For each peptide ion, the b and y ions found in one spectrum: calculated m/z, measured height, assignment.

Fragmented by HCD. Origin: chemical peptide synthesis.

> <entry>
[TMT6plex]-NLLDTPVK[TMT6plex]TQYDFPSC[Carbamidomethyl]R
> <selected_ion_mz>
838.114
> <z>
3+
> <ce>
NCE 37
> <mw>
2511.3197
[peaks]
175.12 <18%> (y1)
335.15 <3%> (y2)
344.21 <39%> (b1)
422.18 <3%> (y3)
457.30 <30%> (b2)
519.23 <20%> (y4)
570.38 <15%> (b3)
666.30 <100%> (y5)
670.42 <13%> (b8^2)
685.41 <61%> (b4)
720.94 <4%> (b9^2)
765.88 <5%> (y10^2)
781.33 <5%> (y6)
784.97 <7%> (b10^2)
786.46 <16%> (b5)
815.42 <1%> (y11^2)
863.94 <11%> (y12^2)
866.51 <4%> (b11^2)
883.51 <2%> (b6)
914.47 <16%> (y13^2)
924.02 <30%> (b12^2)
944.39 <5%> (y7)
971.98 <3%> (y14^2)
982.58 <5%> (b7)
997.55 <4%> (b13^2)
1028.52 <3%> (y15^2)
1072.45 <4%> (y8)
1085.06 <2%> (y16^2)
1169.61 <4%> (b16^2)
1173.50 <8%> (y9)
1530.76 <2%> (y10)
1629.83 <1%> (y11)
1726.88 <2%> (y12)

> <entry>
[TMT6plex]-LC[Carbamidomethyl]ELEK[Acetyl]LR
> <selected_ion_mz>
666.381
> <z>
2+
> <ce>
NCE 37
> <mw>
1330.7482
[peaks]
175.12 <100%> (y1)
288.20 <9%> (y2)
343.25 <43%> (b1)
458.31 <37%> (y3)
503.28 <14%> (b2)
522.78 <3%> (b6^2)
587.35 <8%> (y4)
632.33 <33%> (b3)
700.44 <22%> (y5)
745.41 <19%> (b4)
829.48 <9%> (y6)
874.45 <37%> (b5)
989.51 <27%> (y7)
1044.56 <22%> (b6)
1157.64 <12%> (b7)

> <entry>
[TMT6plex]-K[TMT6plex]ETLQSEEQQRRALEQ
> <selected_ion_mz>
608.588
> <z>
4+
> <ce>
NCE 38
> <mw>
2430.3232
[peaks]
147.08 <93%> (y1)
276.12 <7%> (y2)
294.22 <36%> (b1^2)
358.74 <71%> (b2^2)
409.26 <57%> (b3^2)
450.75 <21%> (y7^2)
465.80 <79%> (b4^2)
514.78 <71%> (y8^2)
529.83 <100%> (b5^2)
573.35 <64%> (b6^2)
579.30 <86%> (y9^2)
606.00 <14%> (b11^3)
616.34 <14%> (y5)
637.87 <93%> (b7^2)
687.34 <14%> (y11^2)
702.39 <57%> (b8^2)
807.91 <14%> (y13^2)
858.44 <14%> (y14^2)
922.96 <14%> (y15^2)

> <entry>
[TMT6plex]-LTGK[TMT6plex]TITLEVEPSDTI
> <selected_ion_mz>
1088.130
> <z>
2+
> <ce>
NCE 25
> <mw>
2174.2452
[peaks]
233.15 <1%> (y2)
343.25 <3%> (b1)
444.30 <2%> (b2)
532.26 <71%> (y5)
643.93 <6%> (b8^2)
661.30 <12%> (y6)
708.45 <14%> (b9^2)
757.98 <27%> (b10^2)
760.37 <3%> (y7)
822.50 <100%> (b11^2)
858.58 <2%> (b4)
871.03 <6%> (b12^2)
889.41 <3%> (y8)
914.55 <8%> (b13^2)
959.63 <1%> (b5)
972.06 <48%> (b14^2)
1002.50 <1%> (y9)
1022.58 <26%> (b15^2)
1072.71 <5%> (b6)
1103.55 <2%> (y10)
1173.76 <2%> (b7)
1286.84 <4%> (b8)
1415.89 <3%> (b9)
1514.96 <4%> (b10)
1644.00 <8%> (b11)

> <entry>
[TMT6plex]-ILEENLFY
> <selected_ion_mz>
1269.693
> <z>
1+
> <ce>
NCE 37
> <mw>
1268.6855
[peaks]
329.15 <2%> (y2)
343.25 <100%> (b1)
456.34 <61%> (b2)
585.38 <77%> (b3)
714.42 <67%> (b4)
828.47 <84%> (b5)
941.55 <14%> (b6)
1088.62 <3%> (b7)

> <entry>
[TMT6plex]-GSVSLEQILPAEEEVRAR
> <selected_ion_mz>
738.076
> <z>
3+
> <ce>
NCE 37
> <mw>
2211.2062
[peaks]
175.12 <21%> (y1)
246.16 <9%> (y2)
251.17 <21%> (y4^2)
287.19 <3%> (b1)
315.69 <9%> (y5^2)
374.22 <9%> (b2)
380.21 <18%> (y6^2)
444.73 <3%> (y7^2)
473.29 <21%> (b3)
501.33 <9%> (y4)
528.78 <100%> (y9^2)
560.32 <53%> (b4)
585.32 <29%> (y10^2)
630.37 <6%> (y5)
641.86 <6%> (y11^2)
673.41 <74%> (b5)
705.89 <9%> (y12^2)
759.41 <9%> (y6)
802.45 <68%> (b6)
870.47 <6%> (y15^2)
888.45 <6%> (y7)
930.51 <94%> (b7)
959.49 <6%> (y8)
984.04 <3%> (b16^2)
1019.55 <3%> (b17^2)
1043.59 <26%> (b8)
1056.54 <76%> (y9)
1156.68 <9%> (b9)
1169.63 <9%> (y10)